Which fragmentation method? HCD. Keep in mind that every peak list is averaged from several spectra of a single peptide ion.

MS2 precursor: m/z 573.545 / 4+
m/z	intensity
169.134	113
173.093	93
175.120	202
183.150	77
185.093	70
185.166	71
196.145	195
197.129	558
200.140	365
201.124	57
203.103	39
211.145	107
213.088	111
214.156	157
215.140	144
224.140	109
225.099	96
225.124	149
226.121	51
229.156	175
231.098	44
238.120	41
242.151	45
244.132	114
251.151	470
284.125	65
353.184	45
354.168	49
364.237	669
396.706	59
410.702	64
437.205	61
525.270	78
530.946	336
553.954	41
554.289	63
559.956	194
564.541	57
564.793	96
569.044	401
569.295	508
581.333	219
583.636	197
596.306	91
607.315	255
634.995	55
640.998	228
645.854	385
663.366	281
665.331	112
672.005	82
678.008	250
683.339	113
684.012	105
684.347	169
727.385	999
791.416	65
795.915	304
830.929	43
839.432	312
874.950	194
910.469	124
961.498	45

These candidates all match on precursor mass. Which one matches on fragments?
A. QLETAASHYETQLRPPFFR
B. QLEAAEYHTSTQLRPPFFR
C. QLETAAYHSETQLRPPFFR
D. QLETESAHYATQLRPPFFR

A, peptide QLETAASHYETQLRPPFFR. The number of matched b and y ions is 16 for A, 6 for B, 13 for C and 8 for D.

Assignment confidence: 99%
Peaks accounted for: y11^2+ at 727.385, precursor-NH3^4+ at 569.295, precursor-H2O^4+ at 569.044, y10^2+ at 645.854, y12^3+ at 530.946, y13^2+ at 839.432, y12^2+ at 795.915, y5 at 663.366, y15^3+ at 607.315, y16^3+ at 640.998, y9^2+ at 581.333, y1 at 175.120, y14^3+ at 583.636, y13^3+ at 559.956, y14^2+ at 874.950, y17^3+ iso1 at 684.347, a2 at 214.156, b2-NH3 at 225.124, y15^2+ at 910.469, internal TAA at 244.132, b7-H2O at 683.339, internal ET-H2O at 213.088, b2-H2O at 224.140, y17^3+ at 684.012, internal SH at 225.099, internal TA at 173.093, b6-H2O at 596.306, b5-H2O at 525.270, b8-H2O^2+ at 410.702, internal TAA-H2O at 226.121, b3-NH3 at 354.168, b2 at 242.151, b3-H2O at 353.184, internal ET at 231.098, internal ET-CO at 203.103